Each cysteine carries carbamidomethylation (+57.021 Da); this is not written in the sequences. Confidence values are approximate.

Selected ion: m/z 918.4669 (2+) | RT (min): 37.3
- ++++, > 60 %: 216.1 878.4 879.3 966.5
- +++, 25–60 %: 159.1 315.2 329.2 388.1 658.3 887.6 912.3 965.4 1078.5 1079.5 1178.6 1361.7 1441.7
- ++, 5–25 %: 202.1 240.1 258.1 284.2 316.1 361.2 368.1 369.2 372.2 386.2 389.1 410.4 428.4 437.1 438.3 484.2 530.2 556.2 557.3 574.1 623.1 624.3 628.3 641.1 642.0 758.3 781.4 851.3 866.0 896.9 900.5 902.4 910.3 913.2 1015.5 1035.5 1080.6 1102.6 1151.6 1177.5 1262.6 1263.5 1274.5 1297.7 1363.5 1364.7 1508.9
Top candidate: EQQSWVISPPQPSPQK
Estimated probability: 99%
Molecular formula: C82H126N22O26
Intensity explained: 27%
Cleavages seen: 9 of 15
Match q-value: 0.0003
Protein's organism: Homo sapiens
Stretches of unproven order: E1-Q2, S4-W5, P10-Q11, P12-S13, P14-K16
Fragment ions:
mz,ion
159.1,imm. W
240.1,b2-H2O
258.1,b2
368.1,b3-H2O
372.2,y3
386.2,b3
556.2,y5
641.1,b5-H2O
758.3,b6
781.4,y7
878.4,y8
965.4,y9
1078.5,y10
1177.5,y11
1262.6,b11-H2O
1263.5,b11-NH3

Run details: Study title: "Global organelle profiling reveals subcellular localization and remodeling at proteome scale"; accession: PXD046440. Organisms in this study: Homo sapiens and Human coronavirus OC43. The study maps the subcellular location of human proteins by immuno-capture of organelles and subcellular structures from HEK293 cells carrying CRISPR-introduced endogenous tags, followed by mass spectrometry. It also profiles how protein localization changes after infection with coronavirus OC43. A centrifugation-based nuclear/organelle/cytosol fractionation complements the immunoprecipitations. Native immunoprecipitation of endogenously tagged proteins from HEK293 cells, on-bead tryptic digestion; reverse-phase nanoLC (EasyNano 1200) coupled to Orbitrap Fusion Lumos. Conditions of this sample: strain: HEK293; material: cells. Protein digestion was performed with trypsin. Setup: Orbitrap Fusion Lumos, HCD. Low-resolution MS/MS; allow 0.5 m/z on fragment masses.